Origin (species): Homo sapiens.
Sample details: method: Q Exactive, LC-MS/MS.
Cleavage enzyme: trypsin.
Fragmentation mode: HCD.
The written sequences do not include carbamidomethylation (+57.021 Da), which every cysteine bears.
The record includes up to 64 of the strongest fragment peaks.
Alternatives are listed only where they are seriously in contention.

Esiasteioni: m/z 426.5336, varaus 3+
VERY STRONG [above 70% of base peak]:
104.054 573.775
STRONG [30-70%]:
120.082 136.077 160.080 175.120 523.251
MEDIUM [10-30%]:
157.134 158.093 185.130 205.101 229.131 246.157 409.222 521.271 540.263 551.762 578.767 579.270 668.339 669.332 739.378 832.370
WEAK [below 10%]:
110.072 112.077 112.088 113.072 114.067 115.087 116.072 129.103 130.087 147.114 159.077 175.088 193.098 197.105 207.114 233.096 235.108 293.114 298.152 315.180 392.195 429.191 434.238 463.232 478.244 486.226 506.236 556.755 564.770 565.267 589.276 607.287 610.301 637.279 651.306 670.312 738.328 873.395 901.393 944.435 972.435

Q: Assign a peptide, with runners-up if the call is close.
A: MTGRYEMYAR, probability 99%

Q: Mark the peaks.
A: 175.12 y1, 246.16 y2, 409.22 y3, 540.26 y4, 832.37 y6, 523.25 y8^2, 573.78 y9^2, 233.10 b2, 738.33 b6, 158.09 y1-NH3, 229.13 y2-NH3, 392.20 y3-NH3, 486.23 y7-NH3^2, 564.77 y9-H2O^2, 565.27 y9-NH3^2, 429.19 b4-NH3, 205.10 a2, 159.08 int TG, 207.11 int YA-CO, 235.11 int YA, 293.11 int YE, 315.18 int TGR, 478.24 int TGRY, 506.24 int GRYE, 104.05 Imm-M, 112.09 Imm-R-NH3, 136.08 Imm-Y

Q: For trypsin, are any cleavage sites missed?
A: Yes: after R4 (1 in all).

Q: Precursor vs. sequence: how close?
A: By calculation the m/z is 426.5304, which means an error of +7.6 ppm.

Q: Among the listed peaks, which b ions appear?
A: b2 and b6.